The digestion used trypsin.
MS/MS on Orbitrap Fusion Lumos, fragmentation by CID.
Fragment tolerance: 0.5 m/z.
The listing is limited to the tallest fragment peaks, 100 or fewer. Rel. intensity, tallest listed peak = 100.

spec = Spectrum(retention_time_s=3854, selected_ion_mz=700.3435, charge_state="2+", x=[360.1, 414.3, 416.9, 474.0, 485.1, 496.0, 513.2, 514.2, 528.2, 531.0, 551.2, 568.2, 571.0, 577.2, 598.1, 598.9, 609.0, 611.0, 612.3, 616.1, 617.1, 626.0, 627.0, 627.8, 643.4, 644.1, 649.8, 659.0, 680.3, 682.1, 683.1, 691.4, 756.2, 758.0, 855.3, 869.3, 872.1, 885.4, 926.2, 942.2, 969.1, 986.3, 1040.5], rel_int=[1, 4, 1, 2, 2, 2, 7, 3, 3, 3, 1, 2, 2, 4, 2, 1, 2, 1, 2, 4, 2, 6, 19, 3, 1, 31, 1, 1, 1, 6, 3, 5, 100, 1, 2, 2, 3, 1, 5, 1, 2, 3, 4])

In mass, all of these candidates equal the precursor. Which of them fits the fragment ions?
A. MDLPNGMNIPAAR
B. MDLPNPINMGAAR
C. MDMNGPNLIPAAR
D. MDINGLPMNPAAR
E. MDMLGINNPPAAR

Which one? D, MDINGLPMNPAAR. b and y ion matches: 7 for A, 4 for B, 3 for C, 14 for D and 3 for E.

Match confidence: very strong, 99%
Annotation: 756.2: y(7) | 644.1: b(6) | 627.0: b(6)-NH3 | 513.2: b(5)-H2O | 691.4: parent-H2O^2 | 926.2: y(9) | 1040.5: y(10) | 577.2: y(11)^2 | 414.3: y(4) | 616.1: a(6) | 986.3: b(9) | 531.0: b(5) | 872.1: b(8) | 528.2: y(5) | 627.8: b(6)-NH3 isotope | 869.3: y(8) | 474.0: b(4)